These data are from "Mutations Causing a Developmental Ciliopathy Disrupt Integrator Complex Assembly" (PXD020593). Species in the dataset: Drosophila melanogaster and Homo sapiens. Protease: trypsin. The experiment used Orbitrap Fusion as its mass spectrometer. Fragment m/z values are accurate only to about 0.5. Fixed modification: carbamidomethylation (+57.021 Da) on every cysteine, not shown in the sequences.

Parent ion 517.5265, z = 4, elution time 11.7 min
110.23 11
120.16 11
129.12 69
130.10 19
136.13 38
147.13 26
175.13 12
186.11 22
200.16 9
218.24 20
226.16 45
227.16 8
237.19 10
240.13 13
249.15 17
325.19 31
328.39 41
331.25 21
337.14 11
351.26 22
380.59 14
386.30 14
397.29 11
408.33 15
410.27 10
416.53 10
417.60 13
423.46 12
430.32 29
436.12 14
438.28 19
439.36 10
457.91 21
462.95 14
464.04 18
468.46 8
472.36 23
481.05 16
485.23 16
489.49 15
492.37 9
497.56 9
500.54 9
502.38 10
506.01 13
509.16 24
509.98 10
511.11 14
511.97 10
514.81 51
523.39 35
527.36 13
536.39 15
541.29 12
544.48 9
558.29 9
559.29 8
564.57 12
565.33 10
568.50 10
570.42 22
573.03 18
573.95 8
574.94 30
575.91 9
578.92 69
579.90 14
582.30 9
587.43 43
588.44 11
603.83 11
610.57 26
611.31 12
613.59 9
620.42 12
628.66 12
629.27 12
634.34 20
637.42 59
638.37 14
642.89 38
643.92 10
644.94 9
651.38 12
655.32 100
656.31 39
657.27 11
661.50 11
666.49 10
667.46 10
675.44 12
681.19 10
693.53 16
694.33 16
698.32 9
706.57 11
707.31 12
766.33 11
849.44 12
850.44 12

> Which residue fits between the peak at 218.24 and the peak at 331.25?
With a residue mass of 113.08, leucine or isoleucine (L/I) matches the gap of 113.01.

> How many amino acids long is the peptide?
A total of 18 residues.

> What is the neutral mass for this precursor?
Computed: 2066.077 Da. Method: (m/z − 1.00728) × 4.

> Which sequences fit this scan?
NVHLNAHQNQQQPQVIAK
Confidence in the match: very strong, 99%

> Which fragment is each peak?
129.12  y1-H2O
147.13  y1
186.11  a2
200.16  y2-H2O
218.24  y2
325.19  b6^2+
328.39  y6^2+
331.25  y3
351.26  b3
430.32  y4
457.91  b8^2+
514.81  b9^2+
558.29  y5
578.92  b10^2+
637.42  y6-H2O
642.89  b11^2+
655.32  y6
656.31  y6 isotope

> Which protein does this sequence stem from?
Protein split ends (spen, Q8SX83, Drosophila melanogaster), residues 3806 to 3823.

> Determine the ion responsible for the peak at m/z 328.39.
The peak at m/z 328.39 comes from y6^2+, that is, the last 6 residues (PQVIAK), charge 2+.

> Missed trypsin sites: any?
There are none.